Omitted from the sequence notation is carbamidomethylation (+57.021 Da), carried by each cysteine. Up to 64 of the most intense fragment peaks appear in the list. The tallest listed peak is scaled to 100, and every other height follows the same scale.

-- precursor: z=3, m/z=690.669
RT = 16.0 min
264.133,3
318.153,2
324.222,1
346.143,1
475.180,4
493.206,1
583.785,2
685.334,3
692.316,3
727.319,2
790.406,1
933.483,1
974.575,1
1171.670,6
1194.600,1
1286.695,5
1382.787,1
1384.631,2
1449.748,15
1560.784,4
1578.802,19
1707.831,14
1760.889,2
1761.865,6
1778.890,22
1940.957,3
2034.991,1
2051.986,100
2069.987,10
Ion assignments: y10 at 1171.670, y11 +D at 1286.695, y12 +Y at 1449.748, y13 +E at 1578.802, y14 +E at 1707.831, y15 +A at 1778.890, y13-H2O at 1560.784, y15-H2O at 1760.889, y15-NH3 at 1761.865, b3-NH3 at 346.143, b4-NH3 at 475.180, a2 at 264.133
Top candidate: QYAEEYDAQDKELVQLK
Assignment confidence: 0.90
Also possible: none close
Modified residues: none | Elemental formula: C91H140N22O33 | Intensity explained: 42% | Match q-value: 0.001 | Measured neutral mass: 2068.985 Da | Stretches of unproven order: Q1-Y2, A8-K17

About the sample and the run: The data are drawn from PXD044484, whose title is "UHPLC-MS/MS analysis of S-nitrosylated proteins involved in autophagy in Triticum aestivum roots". Species of origin: Triticum aestivum. The study examines protein S-nitrosylation in wheat roots during induced autophagy. Roots were incubated in water (control), antimycin A, potassium nitrite or S-nitrosoglutathione, and gel bands reacting with anti-S-nitrosocysteine antibodies were cut and identified by bottom-up proteomics. Experimental condition: strain: Kazanskaya Yubileinaya; material: root tips; extract: water-soluble proteins, in-gel trypsin digest of excised gel band. The digestion used trypsin. MS instrument: timsTOF Pro 2.